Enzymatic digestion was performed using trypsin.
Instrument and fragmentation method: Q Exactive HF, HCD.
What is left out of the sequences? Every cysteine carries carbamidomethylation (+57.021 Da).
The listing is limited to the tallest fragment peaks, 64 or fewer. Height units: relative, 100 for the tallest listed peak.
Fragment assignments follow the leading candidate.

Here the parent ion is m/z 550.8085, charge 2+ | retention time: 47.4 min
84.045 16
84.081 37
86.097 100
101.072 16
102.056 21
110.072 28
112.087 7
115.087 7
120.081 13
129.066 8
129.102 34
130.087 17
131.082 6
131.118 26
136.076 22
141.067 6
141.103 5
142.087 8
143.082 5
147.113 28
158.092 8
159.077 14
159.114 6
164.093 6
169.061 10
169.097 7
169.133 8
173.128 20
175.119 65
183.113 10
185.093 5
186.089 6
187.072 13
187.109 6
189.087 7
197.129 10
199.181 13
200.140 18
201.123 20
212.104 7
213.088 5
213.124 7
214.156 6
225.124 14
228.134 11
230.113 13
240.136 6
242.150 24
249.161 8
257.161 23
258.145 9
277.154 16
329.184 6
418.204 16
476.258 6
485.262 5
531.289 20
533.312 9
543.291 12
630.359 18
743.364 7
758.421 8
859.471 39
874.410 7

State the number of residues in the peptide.
Residue count: 10.

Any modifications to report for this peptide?
No reportable modification.

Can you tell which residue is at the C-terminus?
Arginine [R].

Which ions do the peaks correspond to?
* 86.097 = imm(L/I)
* 175.119 = y1
* 859.471 = y8
* 242.150 = b2
* 102.056 = imm(E)
* 531.289 = y5
* 630.359 = y6
* 418.204 = y4
* 84.045 = imm(E-H2O)
* 101.072 = imm(Q)
* 225.124 = b2-NH3
* 228.134 = internal IGG
* 758.421 = y7
* 158.092 = y1-NH3
* 112.087 = imm(R-NH3)
* 329.184 = internal TQV
* 214.156 = a2
* 485.262 = y9-H2O^2+

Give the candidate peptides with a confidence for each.
LQTQVIGGER [very high, 99%]